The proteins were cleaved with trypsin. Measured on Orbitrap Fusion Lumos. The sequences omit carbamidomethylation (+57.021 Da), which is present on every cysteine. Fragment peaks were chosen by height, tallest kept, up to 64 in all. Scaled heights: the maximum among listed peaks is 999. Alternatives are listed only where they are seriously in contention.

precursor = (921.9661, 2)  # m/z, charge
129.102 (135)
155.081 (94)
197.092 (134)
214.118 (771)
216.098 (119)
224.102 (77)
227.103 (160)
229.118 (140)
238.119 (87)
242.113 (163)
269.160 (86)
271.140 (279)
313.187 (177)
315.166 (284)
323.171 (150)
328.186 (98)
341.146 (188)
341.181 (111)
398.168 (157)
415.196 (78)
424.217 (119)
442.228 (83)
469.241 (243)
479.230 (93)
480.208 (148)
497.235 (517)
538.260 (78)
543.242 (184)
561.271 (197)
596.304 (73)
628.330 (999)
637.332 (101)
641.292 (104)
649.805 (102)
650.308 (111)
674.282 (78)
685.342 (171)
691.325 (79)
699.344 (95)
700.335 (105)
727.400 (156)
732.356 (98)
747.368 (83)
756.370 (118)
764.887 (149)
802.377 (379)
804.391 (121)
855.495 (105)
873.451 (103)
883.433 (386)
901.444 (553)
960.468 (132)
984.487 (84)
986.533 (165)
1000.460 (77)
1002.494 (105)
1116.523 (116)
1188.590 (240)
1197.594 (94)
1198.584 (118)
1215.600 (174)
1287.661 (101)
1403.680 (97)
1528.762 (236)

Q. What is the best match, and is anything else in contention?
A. VNTPGSVSDMKVPENGVL (prob. 99%)

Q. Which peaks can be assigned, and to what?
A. 197.092 [b2-NH3], 214.118 [b2], 224.102 [internal PGS-H2O], 242.113 [internal PGS], 271.140 [internal NGV], 315.166 [b3], 341.146 [internal PEN], 341.181 [internal PGSV], 398.168 [internal PENG], 469.241 [b5], 497.235 [internal PENGV], 538.260 [b6-H2O], 543.242 [internal PGSVSD], 628.330 [y6], 637.332 [b7-H2O], 727.400 [y7], 756.370 [y15-NH3++], 764.887 [y15++], 855.495 [y8], 986.533 [y9], 1116.523 [b11], 1188.590 [y11], 1197.594 [b12-H2O], 1198.584 [b12-NH3], 1215.600 [b12], 1287.661 [y12], 1528.762 [y15]

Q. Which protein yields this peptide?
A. Biopolymer transport protein ExbD/TolR (CLI71_07615, A0A0H5B023), residues 43 to 60; number of other genes with the same peptide: 2.

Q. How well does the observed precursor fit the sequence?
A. m/z calculated: 921.9669. Resulting error: -0.9 ppm.

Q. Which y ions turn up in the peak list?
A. y6, y7, y8, y9, y11, y12 and y15.

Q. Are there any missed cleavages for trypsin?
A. After K11; 1 in total.